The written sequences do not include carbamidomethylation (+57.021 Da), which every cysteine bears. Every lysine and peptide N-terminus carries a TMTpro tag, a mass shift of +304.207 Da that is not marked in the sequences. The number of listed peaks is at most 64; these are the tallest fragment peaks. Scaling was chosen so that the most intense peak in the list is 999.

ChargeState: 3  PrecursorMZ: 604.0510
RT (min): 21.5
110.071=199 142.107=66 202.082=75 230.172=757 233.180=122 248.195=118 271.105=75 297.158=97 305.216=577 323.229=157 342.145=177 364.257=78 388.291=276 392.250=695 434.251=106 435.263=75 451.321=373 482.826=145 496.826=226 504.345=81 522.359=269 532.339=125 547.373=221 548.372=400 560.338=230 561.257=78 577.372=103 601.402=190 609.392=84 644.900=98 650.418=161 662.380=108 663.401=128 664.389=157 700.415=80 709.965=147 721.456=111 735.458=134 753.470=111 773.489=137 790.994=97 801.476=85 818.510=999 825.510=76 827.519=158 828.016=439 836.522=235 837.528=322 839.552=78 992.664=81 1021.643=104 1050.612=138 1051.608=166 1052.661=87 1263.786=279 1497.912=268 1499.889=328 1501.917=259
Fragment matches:
- int. PAQ, 297.158
- tag ion, 305.216
- a1+, 364.257
- b1+, 392.250
- y1+, 451.321
- b4++, 496.826
- y2-H2O+, 504.345
- y2+, 522.359
- a3+, 532.339
- b3+, 560.338
- int. PAK, 601.402
- b7++, 644.900
- y3+, 650.418
- y4+, 721.456
- y5-NH3+, 801.476
- y5+, 818.510
Proposed peptide: SPAKPAQAK
Posterior probability: 99%
Calculated mass: 1809.1294 Da
Mass error: +1.0 ppm
Intensity explained: 37%
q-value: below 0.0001
Organism: Mus musculus
Precursor neutral mass: 1809.131 Da

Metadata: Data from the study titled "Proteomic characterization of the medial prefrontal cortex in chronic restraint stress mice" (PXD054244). This sample is of Mus musculus origin. Sample details: material: medial prefrontal cortex. The protein sample was treated with trypsin for digestion. Instrument | Orbitrap Fusion Lumos.